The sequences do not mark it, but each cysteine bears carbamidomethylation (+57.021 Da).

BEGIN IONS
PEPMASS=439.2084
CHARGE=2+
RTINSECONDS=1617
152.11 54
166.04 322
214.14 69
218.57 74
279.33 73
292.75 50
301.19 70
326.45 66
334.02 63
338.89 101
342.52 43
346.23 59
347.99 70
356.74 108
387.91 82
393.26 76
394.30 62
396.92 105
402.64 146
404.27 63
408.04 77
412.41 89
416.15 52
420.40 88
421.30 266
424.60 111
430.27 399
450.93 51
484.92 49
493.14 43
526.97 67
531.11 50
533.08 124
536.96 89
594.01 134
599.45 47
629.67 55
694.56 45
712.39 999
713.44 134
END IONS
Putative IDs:
1. TGTHSDLF	0.90
Modifications: none | Calculated mass: 876.3977 Da | Precursor error: +5.1 ppm | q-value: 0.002 | Observed mass: 876.402 Da | Order not shown by the fragments: T1-D6
Interpreted peaks: 166.04 y1, 279.33 y2, 356.74 b7++, 430.27 precursor-H2O++, 599.45 b6, 712.39 b7, 713.44 b7 isotope

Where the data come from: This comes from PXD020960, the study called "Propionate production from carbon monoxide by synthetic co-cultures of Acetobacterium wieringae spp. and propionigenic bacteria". Species in the dataset: Acetobacterium wieringae and Anaerotignum neopropionicum DSM 3847. The digesting enzyme was trypsin. MS2 spectra: CID, acquired on LTQ Orbitrap. Expect fragment mass errors of up to 0.5 m/z.